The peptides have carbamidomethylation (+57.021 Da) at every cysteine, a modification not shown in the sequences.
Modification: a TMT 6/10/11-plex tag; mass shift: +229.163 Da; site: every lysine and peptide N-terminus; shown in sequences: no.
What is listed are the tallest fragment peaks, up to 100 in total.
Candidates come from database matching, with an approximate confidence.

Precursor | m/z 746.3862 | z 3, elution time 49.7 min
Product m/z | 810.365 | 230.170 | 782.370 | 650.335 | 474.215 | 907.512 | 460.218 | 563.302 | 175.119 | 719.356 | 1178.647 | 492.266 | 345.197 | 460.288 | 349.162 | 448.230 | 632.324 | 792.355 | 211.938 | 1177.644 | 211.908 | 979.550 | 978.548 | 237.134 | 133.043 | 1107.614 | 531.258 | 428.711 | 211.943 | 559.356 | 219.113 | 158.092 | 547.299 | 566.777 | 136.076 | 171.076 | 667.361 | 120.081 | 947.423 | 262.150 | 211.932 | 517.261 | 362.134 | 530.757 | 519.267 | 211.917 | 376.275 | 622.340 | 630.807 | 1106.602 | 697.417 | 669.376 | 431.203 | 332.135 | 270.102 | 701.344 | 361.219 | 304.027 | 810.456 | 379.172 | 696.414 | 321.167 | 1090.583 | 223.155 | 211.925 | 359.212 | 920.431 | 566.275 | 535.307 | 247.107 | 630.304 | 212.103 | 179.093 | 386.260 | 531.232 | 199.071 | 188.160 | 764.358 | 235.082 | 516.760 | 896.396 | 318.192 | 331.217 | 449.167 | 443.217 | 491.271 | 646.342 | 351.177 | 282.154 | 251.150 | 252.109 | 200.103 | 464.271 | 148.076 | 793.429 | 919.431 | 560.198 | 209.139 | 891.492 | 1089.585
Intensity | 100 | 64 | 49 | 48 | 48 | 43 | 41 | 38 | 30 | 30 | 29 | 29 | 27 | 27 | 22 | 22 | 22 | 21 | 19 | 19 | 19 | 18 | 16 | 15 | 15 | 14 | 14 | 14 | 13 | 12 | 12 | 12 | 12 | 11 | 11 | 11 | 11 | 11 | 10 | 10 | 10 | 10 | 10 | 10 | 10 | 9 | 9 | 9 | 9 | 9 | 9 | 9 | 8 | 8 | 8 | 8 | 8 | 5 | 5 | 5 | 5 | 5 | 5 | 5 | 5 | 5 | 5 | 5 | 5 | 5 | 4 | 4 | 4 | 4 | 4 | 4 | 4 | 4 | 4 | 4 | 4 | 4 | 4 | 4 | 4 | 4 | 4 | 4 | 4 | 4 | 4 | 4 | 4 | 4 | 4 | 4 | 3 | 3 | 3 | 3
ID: DFASCHLAQAPNHVVVSR
Est. probability: 99%
Mods: only the fixed ones | Theoretical neutral mass: 2236.1374 Da | Matched intensity: 65% | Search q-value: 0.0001 | Precursor neutral mass: 2236.137 Da
Labelled peaks: 120.08 is imm F, 133.04 is imm C(cam), 158.09 is y1-NH3, 175.12 is y1, 200.10 is int AQ, 209.14 is int HV-CO, 212.10 is int PN, 219.11 is int FA, 223.16 is int HL-CO, 230.17 is whole tag, 237.13 is int HV, 251.15 is int HL, 252.11 is int NH, 262.15 is y2, 345.20 is b1, 349.16 is int PNH, 351.18 is int NHV, 361.22 is y3, 448.23 is int PNHV, 460.29 is y4, 464.27 is a2, 474.22 is b6++, 492.27 is b2, 530.76 is b7++, 535.31 is a3, 547.30 is int PNHVV, 559.36 is y5, 563.30 is b3, 566.28 is b8++, 622.34 is a4, 630.30 is b9++, 632.32 is b4-H2O, 650.34 is b4, 696.41 is y6, 782.37 is a5, 792.36 is b5-H2O, 793.43 is y7-NH3, 810.37 is b5, 810.46 is y7, 907.51 is y8, 919.43 is a6, 947.42 is b6, 978.55 is y9, 979.55 is y9 M+1, 1089.59 is y10-NH3, 1106.60 is y10, 1177.64 is y11

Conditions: The sample was prepared from Mus musculus. Sample details: material: liver. The digestion used trypsin. Recorded on Q Exactive HF.